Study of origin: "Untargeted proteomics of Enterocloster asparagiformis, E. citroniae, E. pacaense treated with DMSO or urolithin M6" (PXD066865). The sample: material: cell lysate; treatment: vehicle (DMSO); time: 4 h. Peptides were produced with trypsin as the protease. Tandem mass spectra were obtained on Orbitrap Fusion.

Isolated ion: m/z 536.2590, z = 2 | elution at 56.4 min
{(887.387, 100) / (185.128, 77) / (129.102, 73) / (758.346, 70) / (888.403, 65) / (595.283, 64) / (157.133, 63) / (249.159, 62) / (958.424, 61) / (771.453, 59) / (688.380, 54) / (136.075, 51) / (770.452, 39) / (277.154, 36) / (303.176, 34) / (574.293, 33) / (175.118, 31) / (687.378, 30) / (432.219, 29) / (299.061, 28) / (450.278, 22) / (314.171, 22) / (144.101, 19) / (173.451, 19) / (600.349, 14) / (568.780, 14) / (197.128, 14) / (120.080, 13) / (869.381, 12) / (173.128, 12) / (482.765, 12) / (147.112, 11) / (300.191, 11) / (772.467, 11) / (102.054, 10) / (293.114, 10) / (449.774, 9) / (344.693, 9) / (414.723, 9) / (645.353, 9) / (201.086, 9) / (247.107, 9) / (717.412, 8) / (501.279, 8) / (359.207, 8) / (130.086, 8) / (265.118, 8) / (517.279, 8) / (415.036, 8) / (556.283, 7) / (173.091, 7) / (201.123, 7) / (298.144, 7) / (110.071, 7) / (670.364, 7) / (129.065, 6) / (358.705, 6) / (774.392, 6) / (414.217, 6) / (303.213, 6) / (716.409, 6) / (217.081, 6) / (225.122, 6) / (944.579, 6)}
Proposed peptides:
1. IAEYYEGAR (confidence 0.99)
PTMs: none
Theoretical neutral mass: 1070.5033 Da
Share of listed intensity explained: 45%
Bond coverage: 7 of 8
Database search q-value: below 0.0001
Stretches of unproven order: G7-A8
Labelled peaks: 175.118 y1 +R; 303.176 y3 +GA; 432.219 y4 +E; 595.283 y5 +Y; 298.144 y5++; 758.346 y6 +Y; 887.387 y7 +E; 958.424 y8 +A; 185.128 b2 +IA; 314.171 b3 +E; 869.381 y7-H2O; 157.133 a2; 129.065 internal GA; 173.091 internal AE-CO; 201.086 internal AE; 265.118 internal EY-CO; 293.114 internal EY; 102.054 imm(E); 136.075 imm(Y)